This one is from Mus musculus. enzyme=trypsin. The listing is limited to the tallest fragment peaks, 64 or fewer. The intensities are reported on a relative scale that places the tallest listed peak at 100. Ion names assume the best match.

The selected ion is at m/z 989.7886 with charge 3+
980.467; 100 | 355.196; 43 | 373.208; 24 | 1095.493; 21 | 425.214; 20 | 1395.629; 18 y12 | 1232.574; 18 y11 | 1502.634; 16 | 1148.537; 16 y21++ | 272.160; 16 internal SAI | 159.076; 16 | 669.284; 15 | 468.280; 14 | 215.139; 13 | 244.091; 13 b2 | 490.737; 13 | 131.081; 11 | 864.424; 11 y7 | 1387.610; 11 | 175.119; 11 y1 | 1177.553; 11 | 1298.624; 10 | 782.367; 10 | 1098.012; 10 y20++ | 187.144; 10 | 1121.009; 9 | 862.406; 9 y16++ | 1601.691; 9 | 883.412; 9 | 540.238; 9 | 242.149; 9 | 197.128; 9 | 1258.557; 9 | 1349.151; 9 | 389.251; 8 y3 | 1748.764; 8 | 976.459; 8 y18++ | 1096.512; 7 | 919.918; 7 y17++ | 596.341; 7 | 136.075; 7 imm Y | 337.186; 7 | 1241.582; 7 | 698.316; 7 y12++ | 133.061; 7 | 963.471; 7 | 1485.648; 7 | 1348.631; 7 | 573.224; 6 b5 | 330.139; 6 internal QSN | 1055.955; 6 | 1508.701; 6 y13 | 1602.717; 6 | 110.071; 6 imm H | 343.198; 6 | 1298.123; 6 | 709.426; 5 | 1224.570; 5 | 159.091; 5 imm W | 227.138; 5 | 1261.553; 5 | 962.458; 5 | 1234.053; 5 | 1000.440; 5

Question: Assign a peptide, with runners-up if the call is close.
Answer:
1) DQSNQVTGWLDGSAIYGSSHSWSDTLR (99%)

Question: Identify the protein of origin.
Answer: NAD(P)H oxidase (H2O2-forming) (Duox2, A0A494BAW1), residues 170 to 196.